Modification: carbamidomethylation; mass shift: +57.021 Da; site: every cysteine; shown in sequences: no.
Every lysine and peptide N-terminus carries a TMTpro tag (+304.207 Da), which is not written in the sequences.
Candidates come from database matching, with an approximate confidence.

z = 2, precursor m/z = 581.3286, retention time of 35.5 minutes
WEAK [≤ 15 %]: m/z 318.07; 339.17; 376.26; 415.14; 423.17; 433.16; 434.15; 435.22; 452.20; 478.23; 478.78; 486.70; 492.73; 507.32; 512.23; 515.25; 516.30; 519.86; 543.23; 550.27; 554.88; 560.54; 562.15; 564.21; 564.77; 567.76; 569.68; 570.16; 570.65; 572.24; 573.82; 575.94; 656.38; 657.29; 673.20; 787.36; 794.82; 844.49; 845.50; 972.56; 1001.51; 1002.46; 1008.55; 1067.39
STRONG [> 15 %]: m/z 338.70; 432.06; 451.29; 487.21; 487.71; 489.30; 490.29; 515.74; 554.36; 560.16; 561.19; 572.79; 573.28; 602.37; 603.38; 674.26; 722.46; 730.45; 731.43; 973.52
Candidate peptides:
1. AILQNQGN, 0.99
PTMs: only the fixed ones
Molecular formula: C43[13C]7H85N13[15N]2O16
Mass error: -4.1 ppm
Share of listed intensity explained: 25%
Stretches of unproven order: G7-N8
Labelled peaks: {"318.07": "y(3)", "376.26": "b(1)", "415.14": "y(4)-17", "432.06": "y(4)", "489.30": "b(2)", "560.16": "y(5)", "572.24": "precursor-18(2+)", "573.28": "precursor-17(2+)", "602.37": "b(3)", "673.20": "y(6)", "730.45": "b(4)", "844.49": "b(5)", "972.56": "b(6)"}

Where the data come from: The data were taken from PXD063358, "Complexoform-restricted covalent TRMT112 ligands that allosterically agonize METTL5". The sample analysed here came from Homo sapiens. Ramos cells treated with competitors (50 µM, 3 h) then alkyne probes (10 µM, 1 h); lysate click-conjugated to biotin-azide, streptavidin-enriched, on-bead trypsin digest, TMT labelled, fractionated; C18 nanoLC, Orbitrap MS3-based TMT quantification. The sample was digested using trypsin. MS2 fragmentation method: CID. Low-resolution MS/MS; allow 0.5 m/z on fragment masses.